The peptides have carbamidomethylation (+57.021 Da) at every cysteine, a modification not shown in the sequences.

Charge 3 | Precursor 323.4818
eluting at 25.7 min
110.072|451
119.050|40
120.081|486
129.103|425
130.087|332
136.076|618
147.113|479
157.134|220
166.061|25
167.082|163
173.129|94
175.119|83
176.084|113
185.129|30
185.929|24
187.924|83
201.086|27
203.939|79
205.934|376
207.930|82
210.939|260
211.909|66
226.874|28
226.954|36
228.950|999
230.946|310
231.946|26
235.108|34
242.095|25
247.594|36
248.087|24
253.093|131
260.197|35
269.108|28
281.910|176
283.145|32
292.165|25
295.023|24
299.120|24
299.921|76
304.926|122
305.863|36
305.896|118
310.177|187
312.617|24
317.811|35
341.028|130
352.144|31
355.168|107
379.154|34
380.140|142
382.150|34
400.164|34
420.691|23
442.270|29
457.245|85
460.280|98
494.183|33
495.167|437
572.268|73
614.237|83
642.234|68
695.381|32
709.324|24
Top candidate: QMHDFYK (prob. 0.99)
Modified residues: none; Formula: C44H61N11O12S; Mass error: +1.4 ppm; Matched intensity: 50%; From protein: Polycomb group RING finger protein 6 (PCGF6, Q9BYE7); Organism: Homo sapiens; Order taken from the database: none
Marked peaks:
110.072|451 <immonium H>
119.050|40 <?>
120.081|486 <immonium F>
129.103|425 <y1-H2O>
130.087|332 <y1-NH3>
136.076|618 <immonium Y>
147.113|479 <y1>
157.134|220 <?>
166.061|25 <?>
167.082|163 <?>
173.129|94 <?>
175.119|83 <?>
176.084|113 <?>
185.129|30 <?>
185.929|24 <?>
187.924|83 <?>
201.086|27 <?>
203.939|79 <?>
205.934|376 <?>
207.930|82 <?>
210.939|260 <?>
211.909|66 <?>
226.874|28 <?>
226.954|36 <?>
228.950|999 <?>
230.946|310 <?>
231.946|26 <?>
235.108|34 <?>
242.095|25 <b2-H2O>
247.594|36 <b4-H2O²⁺>
248.087|24 <b4-NH3²⁺>
253.093|131 <internal HD>
260.197|35 <?>
269.108|28 <internal MH>
281.910|176 <?>
283.145|32 <?>
292.165|25 <y2-H2O>
295.023|24 <?>
299.120|24 <?>
299.921|76 <?>
304.926|122 <?>
305.863|36 <?>
305.896|118 <?>
310.177|187 <y2>
312.617|24 <?>
317.811|35 <precursor-NH3³⁺>
341.028|130 <?>
352.144|31 <?>
355.168|107 <y5²⁺>
379.154|34 <b3-H2O>
380.140|142 <b3-NH3>
382.150|34 <?>
400.164|34 <internal HDF>
420.691|23 <y6²⁺>
442.270|29 <?>
457.245|85 <y3>
460.280|98 <?>
494.183|33 <b4-H2O>
495.167|437 <b4-NH3>
572.268|73 <y4>
614.237|83 <?>
642.234|68 <b5-NH3>
695.381|32 <?>
709.324|24 <y5>

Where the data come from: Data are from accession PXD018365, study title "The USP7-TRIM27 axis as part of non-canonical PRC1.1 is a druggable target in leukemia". In terms of species, the sample is from Homo sapiens. For digestion, trypsin was used. Which instrument and fragmentation? Q Exactive and HCD.